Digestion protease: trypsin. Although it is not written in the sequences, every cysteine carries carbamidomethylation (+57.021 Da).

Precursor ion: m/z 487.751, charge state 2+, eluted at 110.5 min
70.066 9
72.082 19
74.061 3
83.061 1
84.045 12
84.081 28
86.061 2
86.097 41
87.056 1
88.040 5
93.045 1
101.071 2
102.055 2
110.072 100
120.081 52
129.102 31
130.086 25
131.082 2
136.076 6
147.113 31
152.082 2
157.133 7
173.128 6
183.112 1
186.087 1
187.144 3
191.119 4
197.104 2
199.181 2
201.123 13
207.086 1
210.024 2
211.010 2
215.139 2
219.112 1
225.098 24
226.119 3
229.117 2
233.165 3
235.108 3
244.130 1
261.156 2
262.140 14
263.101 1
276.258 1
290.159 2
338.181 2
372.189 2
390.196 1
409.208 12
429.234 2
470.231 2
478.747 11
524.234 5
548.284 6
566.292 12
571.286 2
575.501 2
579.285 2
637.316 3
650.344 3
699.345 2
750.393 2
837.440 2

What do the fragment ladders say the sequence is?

The 2+ precursor at m/z 487.751 corresponds to a neutral mass of 973.487 Da.

y ladder, read from the C-terminal end, beginning with water plus a proton (19.018):
y1 147.113: +128.095 = K
y2 262.140: +115.027 = D
y3 409.208: +147.068 = F
y4 524.234: +115.026 = D
y5 637.316: +113.082 = L/I
y7 837.440: +200.124 = perhaps L/I + S, or T + V (order unknown)
Final y -> MH+: 137.05 = H

Beginning at a proton (1.007), read the b ions from the N-terminus:
b2 225.098: +224.091 = perhaps H + S (order unknown)
b3 338.181: +113.083 = L/I
b5 566.292: +228.111 = perhaps D + L/I, or E + V, or M + P (order unknown)
MH+ - H2O - last b ion: 390.19 = a gap (residues unknown)

Between the cleavages of b 225.098 and y 837.440, by the precursor mass: 87.04 = S

Answer: the peptide is HSLLDFDK, with calculated mass 973.487 Da. The masses do not tell L from I, so that choice is not read from the ladders.

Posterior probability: 99%
Annotation:
* 84.08 = imm. K-NH3
* 86.10 = imm. L/I
* 88.04 = imm. D
* 110.07 = imm. H
* 120.08 = imm. F
* 129.10 = y1-H2O
* 130.09 = y1-NH3
* 147.11 = y1
* 173.13 = int SL-CO
* 183.11 = int SL-H2O
* 197.10 = a2
* 201.12 = int SL
* 207.09 = b2-H2O
* 225.10 = b2
* 229.12 = int LD
* 235.11 = int DF-CO
* 244.13 = y2-H2O
* 262.14 = y2
* 263.10 = int DF
* 338.18 = b3
* 409.21 = y3
* 429.23 = int SLLD
* 478.75 = precursor-H2O 2+
* 524.23 = y4
* 548.28 = b5-H2O
* 566.29 = b5
* 637.32 = y5
* 837.44 = y7